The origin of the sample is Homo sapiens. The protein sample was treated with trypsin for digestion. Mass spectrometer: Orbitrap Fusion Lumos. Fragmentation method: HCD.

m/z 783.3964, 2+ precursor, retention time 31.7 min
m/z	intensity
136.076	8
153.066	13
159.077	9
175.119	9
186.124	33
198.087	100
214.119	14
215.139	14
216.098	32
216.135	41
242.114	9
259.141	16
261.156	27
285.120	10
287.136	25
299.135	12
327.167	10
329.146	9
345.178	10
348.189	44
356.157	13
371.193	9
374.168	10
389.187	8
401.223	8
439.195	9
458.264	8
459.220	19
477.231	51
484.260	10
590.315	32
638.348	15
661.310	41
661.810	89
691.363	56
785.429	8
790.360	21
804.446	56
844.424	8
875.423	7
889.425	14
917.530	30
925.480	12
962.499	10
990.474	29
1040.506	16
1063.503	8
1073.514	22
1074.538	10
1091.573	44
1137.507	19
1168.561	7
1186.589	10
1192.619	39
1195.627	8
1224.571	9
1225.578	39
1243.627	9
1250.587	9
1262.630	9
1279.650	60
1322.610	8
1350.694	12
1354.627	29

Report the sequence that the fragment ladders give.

Neutral precursor mass: 1564.778 Da, from m/z 783.3964 at charge 2+.

y ladder, read from the C-terminal end, beginning with water plus a proton (19.018):
y2 261.156: +242.138 = tentatively E + L/I, or K + N, order unknown
y3 348.189: +87.033 = S
y4 477.231: +129.042 = E
y5 590.315: +113.084 = L/I
y6 691.363: +101.048 = T
y7 804.446: +113.083 = L/I
y8 917.530: +113.084 = L/I
y(n) 1091.573: +174.043 = a gap (residues unknown)
y(n) 1192.619: +101.046 = T
y(n) 1279.650: +87.031 = S
y(n) 1350.694: +71.044 = A
Last y ion to whole peptide (MH+): 215.09 = tentatively N + T, or Q + S, order unknown

b ladder from the N-terminus, baseline proton = 1.007:
b(n) 216.098: +215.091 = tentatively N + T, or Q + S, order unknown
b(n) 287.136: +71.038 = A
b(n) 374.168: +87.032 = S
b(n) 875.423: +501.255 = a gap (residues unknown)

Putting the steps together: <gap 215.091>AST<gap 174.043>LLTLES<gap 242.138>. This is not a full sequence. L is written for L/I.

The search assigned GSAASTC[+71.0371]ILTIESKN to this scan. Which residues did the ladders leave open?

GSA weighs 215.091, for the gap of 215.091.
C[+71.0371] weighs 174.046, for the gap of 174.043.
KN weighs 242.138, for the gap of 242.138.
Total: 1564.777 Da calculated, 1564.778 Da from the precursor.

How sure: 0.90
Assigned peaks: int. SA 159.08 | b3-H2O 198.09 | int. LT 215.14 | b3 216.10 | int. SK 216.14 | a4 259.14 | y2 261.16 | b4 287.14 | int. ESK-H2O 327.17 | int. ESK 345.18 | y3 348.19 | b5-H2O 356.16 | b5 374.17 | int. TC[+71.0371]I 389.19 | int. C[+71.0371]IL 401.22 | int. IESK 458.26 | y4-H2O 459.22 | y4 477.23 | y5 590.32 | y6 691.36 | y7 804.45 | b9 875.42 | y8 917.53 | y9 1091.57 | y10 1192.62 | y11-NH3 1262.63 | y11 1279.65 | y12 1350.69